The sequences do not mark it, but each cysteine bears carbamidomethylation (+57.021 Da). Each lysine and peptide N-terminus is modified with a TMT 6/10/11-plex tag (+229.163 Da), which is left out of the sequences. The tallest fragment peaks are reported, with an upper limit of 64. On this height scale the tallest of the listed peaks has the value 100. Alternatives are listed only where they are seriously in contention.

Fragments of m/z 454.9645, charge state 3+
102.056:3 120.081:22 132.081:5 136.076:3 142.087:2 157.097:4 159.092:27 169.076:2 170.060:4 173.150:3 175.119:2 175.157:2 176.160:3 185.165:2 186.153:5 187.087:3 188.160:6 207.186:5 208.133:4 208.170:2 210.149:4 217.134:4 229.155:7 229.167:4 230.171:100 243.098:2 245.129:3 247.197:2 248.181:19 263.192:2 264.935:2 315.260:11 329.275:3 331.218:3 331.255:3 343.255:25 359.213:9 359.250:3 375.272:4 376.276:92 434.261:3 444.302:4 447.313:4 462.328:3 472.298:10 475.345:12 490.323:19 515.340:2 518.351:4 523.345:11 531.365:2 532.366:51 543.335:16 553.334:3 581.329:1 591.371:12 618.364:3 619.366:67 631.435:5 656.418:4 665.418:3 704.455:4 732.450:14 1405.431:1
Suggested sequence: IFELVGVK 99%
Modifications: only the fixed ones; Molecular formula: C60[13C]8H113N11[15N]2O15; Theoretical neutral mass: 1361.8688 Da; Explained intensity: 67%; Bonds covered: 7 of 7; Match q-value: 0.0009; From protein: 26S proteasome regulatory subunit 7-like OB domain-containing protein (EMIHUDRAFT_456187, R1FF26); Organism: Emiliania huxleyi; Neutral mass: 1361.872 Da; Residues the ladder does not order: none
Peak annotations:
102.056 3 imm E
120.081 22 imm F
132.081 5 ?
136.076 3 ?
142.087 2 ?
157.097 4 internal VG
159.092 27 ?
169.076 2 ?
170.060 4 ?
173.150 3 ?
175.119 2 ?
175.157 2 ?
176.160 3 ?
185.165 2 ?
186.153 5 ?
187.087 3 ?
188.160 6 ?
207.186 5 ?
208.133 4 ?
208.170 2 ?
210.149 4 ?
217.134 4 ?
229.155 7 ?
229.167 4 ?
230.171 100 tag ion
243.098 2 ?
245.129 3 ?
247.197 2 ?
248.181 19 ?
263.192 2 ?
264.935 2 ?
315.260 11 a_1
329.275 3 ?
331.218 3 ?
331.255 3 ?
343.255 25 b_1
359.213 9 ?
359.250 3 y_1-NH3
375.272 4 ?
376.276 92 y_1
434.261 3 ?
444.302 4 ?
447.313 4 ?
462.328 3 a_2
472.298 10 ?
475.345 12 y_2
490.323 19 b_2
515.340 2 y_3-NH3
518.351 4 ?
523.345 11 ?
531.365 2 ?
532.366 51 y_3
543.335 16 ?
553.334 3 ?
581.329 1 ?
591.371 12 a_3
618.364 3 ?
619.366 67 b_3
631.435 5 y_4
656.418 4 ?
665.418 3 ?
704.455 4 a_4
732.450 14 b_4
1405.431 1 ?

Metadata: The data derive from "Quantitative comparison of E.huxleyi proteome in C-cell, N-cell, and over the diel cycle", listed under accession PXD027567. The analysed material came from Emiliania huxleyi. Digestion: trypsin. Fragmentation by HCD; spectra measured on Q Exactive HF.